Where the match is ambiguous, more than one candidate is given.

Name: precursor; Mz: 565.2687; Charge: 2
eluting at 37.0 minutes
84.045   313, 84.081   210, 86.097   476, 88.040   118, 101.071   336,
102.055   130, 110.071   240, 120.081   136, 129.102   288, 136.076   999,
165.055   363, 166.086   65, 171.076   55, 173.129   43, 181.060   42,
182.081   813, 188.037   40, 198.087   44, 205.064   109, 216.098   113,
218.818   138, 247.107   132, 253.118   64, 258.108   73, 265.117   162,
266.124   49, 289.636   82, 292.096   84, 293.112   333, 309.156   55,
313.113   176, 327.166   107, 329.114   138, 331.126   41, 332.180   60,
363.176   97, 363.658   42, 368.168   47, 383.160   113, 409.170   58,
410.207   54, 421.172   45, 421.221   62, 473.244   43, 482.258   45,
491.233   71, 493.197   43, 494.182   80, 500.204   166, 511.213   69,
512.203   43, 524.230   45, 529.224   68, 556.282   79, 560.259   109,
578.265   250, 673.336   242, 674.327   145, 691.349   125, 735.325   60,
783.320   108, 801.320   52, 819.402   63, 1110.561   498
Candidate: PQHQSIQEY, 99%
PTMs: none; Precursor error: +2.5 ppm; Matched intensity: 54%; Source protein: Calcium uptake protein 2, mitochondrial (MICU2, Q8IYU8); Position in protein: 402-410; Taxon: Homo sapiens; Neutral mass: 1128.523 Da; Stretches of unproven order: P1-H3
Annotation:
| m/z | ion |
|---|---|
| 136.076 | imm. Y |
| 182.081 | y(1) |
| 86.097 | imm. L/I |
| 101.071 | imm. Q |
| 293.112 | y(2)-H2O |
| 84.045 | imm. E-H2O |
| 578.265 | b(5) |
| 673.336 | b(6)-H2O |
| 110.071 | imm. H |
| 674.327 | b(6)-NH3 |
| 102.055 | imm. E |
| 691.349 | b(6) |
| 216.098 | internal QS |
| 560.259 | b(5)-H2O |
| 363.176 | b(3) |
| 289.636 | b(5)++ |
| 258.108 | internal QE |
| 491.233 | b(4) |
| 819.402 | b(7) |
| 410.207 | b(7)++ |
| 266.124 | internal QH |
| 421.172 | y(3)-H2O |
| 198.087 | internal QS-H2O |

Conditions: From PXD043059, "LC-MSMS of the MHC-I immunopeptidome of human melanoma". Sampled organism(s): Homo sapiens. Recorded for this sample: extract: MHC class I immunoprecipitated peptides. The spectra come from peptides that were not subjected to protease digestion. Recorded on orbitrap.